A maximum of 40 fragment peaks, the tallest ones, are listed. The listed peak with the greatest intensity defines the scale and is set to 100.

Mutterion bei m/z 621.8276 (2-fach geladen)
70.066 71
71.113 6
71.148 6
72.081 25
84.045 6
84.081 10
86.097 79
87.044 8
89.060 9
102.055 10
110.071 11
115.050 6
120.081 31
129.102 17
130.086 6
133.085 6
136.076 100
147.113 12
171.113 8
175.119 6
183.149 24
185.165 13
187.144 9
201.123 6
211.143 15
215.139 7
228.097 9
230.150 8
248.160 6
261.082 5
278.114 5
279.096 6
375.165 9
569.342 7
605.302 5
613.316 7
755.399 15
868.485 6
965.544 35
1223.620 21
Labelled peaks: 147.113 [y(1) +K], 248.160 [y(2) +T], 569.342 [y(5) +AHL], 755.399 [y(7) +AD], 868.485 [y(8) +L], 965.544 [y(9) +P], 115.050 [b(1) +[+43.0058]-A], 278.114 [b(2) +Y], 375.165 [b(3) +P], 129.102 [y(1)-18], 130.086 [y(1)-17], 230.150 [y(2)-18], 613.316 [precursor-17^2+], 183.149 [int(PL-28)], 187.144 [int(LT-28)], 211.143 [int(PL)], 215.139 [int(LT)], 605.302 [int(PLADAH)], 70.066 [imm(P)], 84.081 [imm(K-17)], 86.097 [imm(L/I)], 110.071 [imm(H)], 136.076 [imm(Y)]
Possible peptides:
- [+43.0058]-AYPLADAHLTK 85%
- none of these 15%
Theoretical neutral mass: 1241.6404 Da | Precursor mass error: +0.2 ppm | Explained intensity: 72% | Bond coverage: 7 of 10 | From protein: NHP2-like protein 1 (SNU13, P55769) | Location: 10-20 | Species: Homo sapiens | Precursor neutral mass: 1241.641 Da | Order not shown by the fragments: A5-D6, A7-L9

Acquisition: The sample under study is from Homo sapiens. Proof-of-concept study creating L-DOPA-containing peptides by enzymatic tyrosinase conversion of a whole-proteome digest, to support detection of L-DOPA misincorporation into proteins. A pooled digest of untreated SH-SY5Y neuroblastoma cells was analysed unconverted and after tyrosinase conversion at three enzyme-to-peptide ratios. The peptides come from proteins digested with trypsin. Source instrument: Q Exactive.